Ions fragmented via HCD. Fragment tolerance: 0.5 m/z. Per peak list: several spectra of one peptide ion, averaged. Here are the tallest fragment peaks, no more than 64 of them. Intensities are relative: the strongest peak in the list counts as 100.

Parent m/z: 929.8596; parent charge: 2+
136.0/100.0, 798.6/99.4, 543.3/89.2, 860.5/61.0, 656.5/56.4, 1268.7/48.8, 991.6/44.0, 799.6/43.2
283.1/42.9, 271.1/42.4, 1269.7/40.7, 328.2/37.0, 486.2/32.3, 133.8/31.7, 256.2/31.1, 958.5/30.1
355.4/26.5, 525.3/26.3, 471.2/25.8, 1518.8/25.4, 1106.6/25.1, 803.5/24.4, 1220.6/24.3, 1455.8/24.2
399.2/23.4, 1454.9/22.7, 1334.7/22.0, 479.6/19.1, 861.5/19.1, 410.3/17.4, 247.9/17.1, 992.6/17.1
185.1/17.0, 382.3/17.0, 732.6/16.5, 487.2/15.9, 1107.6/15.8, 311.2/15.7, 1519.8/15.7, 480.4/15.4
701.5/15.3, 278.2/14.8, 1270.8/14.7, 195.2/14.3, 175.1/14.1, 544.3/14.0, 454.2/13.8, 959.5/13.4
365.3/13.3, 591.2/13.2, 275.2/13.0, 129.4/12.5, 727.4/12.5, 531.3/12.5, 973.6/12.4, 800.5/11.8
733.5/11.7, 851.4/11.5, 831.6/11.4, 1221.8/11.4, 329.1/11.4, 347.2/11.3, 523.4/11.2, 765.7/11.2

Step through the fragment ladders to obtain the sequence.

The neutral mass is 1857.705 Da for the 2+ precursor at m/z 929.8596.

With water plus a proton (19.018) as the starting point, the y ladder from the C-terminus reads:
y2 271.1: +252.1 = perhaps D + H (order unknown)
y3 328.2: +57.1 = G
y4 399.2: +71.0 = A
y5 486.2: +87.0 = S
y6 543.3: +57.1 = G
y7 656.5: +113.2 = L/I
y8 803.5: +147.0 = F
y9 860.5: +57.0 = G
y10 991.6: +131.1 = M
y11 1106.6: +115.0 = D
y12 1220.6: +114.0 = N
y13 1334.7: +114.1 = N
From the final y ion to the full peptide (MH+): 524.0 = a stretch of undetermined residues

b series, read from the N-terminus, beginning at a proton (1.007):
b 278.2: +277.2 = perhaps N + Y (order unknown)
b 365.3: +87.1 = S
b 525.3: +160.0 = perhaps C + G (order unknown)

Sequence with mass gaps: {277.2}S{160.0}NNDMGFLGSAG{252.1}. Any L could be I.

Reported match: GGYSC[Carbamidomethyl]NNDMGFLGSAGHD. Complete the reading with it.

GGY weighs 277.106, for the gap of 277.2.
C[Carbamidomethyl] weighs 160.031, for the gap of 160.0.
HD weighs 252.086, for the gap of 252.1.
The whole peptide comes to 1857.705 Da, against 1857.705 measured.

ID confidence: 99%
Peak labels:
136.0 immonium Y
543.3 y6
860.5 y9
656.5 y7
991.6 y10
271.1 y2
328.2 y3
486.2 y5
525.3 b5
1106.6 y11
803.5 y8
1220.6 y12
399.2 y4
1334.7 y13
861.5 y9 13C
992.6 y10 13C
1107.6 y11 13C
311.2 y3-17
278.2 b3
544.3 y6 13C
365.3 b4
973.6 y10-18
851.4 b8-17
1221.8 y12 13C
347.2 b4-18